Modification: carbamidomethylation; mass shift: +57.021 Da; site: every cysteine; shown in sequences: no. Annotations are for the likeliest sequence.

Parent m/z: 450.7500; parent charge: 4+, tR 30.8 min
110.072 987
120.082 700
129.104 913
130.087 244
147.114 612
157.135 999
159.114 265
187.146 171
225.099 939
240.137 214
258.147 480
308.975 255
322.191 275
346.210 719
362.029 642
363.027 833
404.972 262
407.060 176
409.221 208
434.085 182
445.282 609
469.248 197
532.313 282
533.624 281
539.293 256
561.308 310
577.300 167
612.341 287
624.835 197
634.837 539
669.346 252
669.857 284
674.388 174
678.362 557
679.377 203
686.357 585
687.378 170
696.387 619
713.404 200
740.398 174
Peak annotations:
147.114,y1+
346.210,y3+
445.282,y4+
532.313,y5+
679.377,y6+
612.341,y11++
696.387,y13++
539.293,y15+++
322.191,b3+
409.221,b4+
561.308,b11++
634.837,b12++
678.362,b13++
129.104,y1-H2O+
130.087,y1-NH3+
258.147,y2-NH3+
687.378,y13-H2O++
669.346,b13-H2O++
669.857,b13-NH3++
157.135,a2+
225.099,internal HS
110.072,immonium H
120.082,immonium F
Peptide: ALHSPAHRPPGFSVAQK
Assignment confidence: confident
Alternatives: -
Chemical formula: C81H126N26O21
Share of listed intensity explained: 70%
Observed mass: 1798.971 Da

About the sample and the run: The sample under study is from Homo sapiens. Precursors were fragmented using HCD.